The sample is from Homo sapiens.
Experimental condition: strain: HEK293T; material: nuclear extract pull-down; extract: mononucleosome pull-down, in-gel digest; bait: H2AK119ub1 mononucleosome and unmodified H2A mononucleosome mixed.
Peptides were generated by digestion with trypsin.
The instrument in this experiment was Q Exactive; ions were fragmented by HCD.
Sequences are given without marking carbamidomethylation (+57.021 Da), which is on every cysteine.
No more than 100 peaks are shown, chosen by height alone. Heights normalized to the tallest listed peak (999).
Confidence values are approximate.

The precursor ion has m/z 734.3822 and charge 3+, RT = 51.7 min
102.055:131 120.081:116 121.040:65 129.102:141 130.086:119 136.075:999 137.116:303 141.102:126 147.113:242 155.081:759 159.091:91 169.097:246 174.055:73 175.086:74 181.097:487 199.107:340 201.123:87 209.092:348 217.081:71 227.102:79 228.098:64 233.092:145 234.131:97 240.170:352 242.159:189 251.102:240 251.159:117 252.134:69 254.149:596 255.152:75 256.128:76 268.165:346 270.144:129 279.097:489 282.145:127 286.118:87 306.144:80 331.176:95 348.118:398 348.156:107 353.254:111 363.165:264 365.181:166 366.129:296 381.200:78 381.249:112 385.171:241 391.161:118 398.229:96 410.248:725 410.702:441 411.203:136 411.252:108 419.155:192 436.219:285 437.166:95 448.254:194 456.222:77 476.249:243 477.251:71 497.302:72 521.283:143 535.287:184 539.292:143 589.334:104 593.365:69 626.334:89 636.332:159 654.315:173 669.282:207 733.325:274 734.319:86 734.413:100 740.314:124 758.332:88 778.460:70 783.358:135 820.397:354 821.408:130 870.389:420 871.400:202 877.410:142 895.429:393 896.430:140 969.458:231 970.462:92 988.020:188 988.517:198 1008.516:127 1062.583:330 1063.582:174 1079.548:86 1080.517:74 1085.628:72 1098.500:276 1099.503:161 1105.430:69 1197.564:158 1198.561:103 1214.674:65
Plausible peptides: {"EPPGLIFNK[Label:13C(6)15N(2)]VEVSEDEPASK[Label:13C(6)15N(2)]": "secure, 99%"}
Calculated mass: 2200.1234 Da
Precursor mass error: +0.6 ppm
Explained intensity: 36%
Bond coverage: 10 of 19
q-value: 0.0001
Source protein: Surfeit locus protein 6 (SURF6, O75683)
Species: Homo sapiens
Ion assignments: 102.06 (a1); 120.08 (immonium F); 137.12 (y1-H2O); 199.11 (a2); 209.09 (b2-H2O); 227.10 (b2); 242.16 (y2); 252.13 (int. PPG); 256.13 (int. PAS); 268.17 (int. PGL); 270.14 (y5++); 306.14 (b3-H2O); 363.17 (b4-H2O); 381.25 (int. PGLI); 385.17 (int. EPAS); 398.23 (int. FNK[Label:13C(6)15N(2)]); 410.25 (y4); 411.25 (y4 13C); 476.25 (b5-H2O); 477.25 (b5-H2O 13C); 521.28 (y5-H2O); 539.29 (y5); 589.33 (b6-H2O); 654.32 (y6); 783.36 (y7); 870.39 (y8); 871.40 (y8 13C); 969.46 (y9); 970.46 (y9 13C); 988.02 (y18++); 988.52 (y18++ 13C); 1085.63 (b10-H2O); 1098.50 (y10); 1099.50 (y10 13C); 1197.56 (y11); 1198.56 (y11 13C); 1214.67 (b11-H2O)